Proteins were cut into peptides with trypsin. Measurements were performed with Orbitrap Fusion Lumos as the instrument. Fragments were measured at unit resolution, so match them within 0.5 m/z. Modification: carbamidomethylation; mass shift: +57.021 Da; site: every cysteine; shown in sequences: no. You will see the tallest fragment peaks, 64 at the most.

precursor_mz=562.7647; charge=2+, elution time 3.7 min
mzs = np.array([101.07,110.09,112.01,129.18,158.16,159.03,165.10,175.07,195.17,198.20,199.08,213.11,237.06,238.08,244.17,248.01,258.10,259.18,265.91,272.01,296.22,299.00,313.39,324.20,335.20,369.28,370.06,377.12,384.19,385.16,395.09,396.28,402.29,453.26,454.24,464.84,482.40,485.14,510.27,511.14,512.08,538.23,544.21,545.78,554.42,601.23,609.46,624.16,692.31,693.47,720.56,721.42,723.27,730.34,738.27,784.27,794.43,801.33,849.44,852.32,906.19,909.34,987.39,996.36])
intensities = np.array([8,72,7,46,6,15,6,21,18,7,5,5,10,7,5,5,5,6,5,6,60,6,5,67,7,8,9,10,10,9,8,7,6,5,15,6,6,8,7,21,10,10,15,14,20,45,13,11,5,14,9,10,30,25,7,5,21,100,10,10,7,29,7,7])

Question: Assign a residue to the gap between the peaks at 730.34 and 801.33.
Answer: Taking the difference yields 70.99, in agreement with alanine (A), residue mass 71.04.

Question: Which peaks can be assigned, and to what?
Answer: 159.03 immonium W; 175.07 y1; 272.01 y3-NH3; 296.22 a2; 324.20 b2; 377.12 b3-H2O; 395.09 b3; 544.21 y6; 601.23 y7; 730.34 y8; 784.27 y9-NH3; 801.33 y9; 987.39 y10

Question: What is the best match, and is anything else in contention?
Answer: HWAEGPGTGGR [0.99]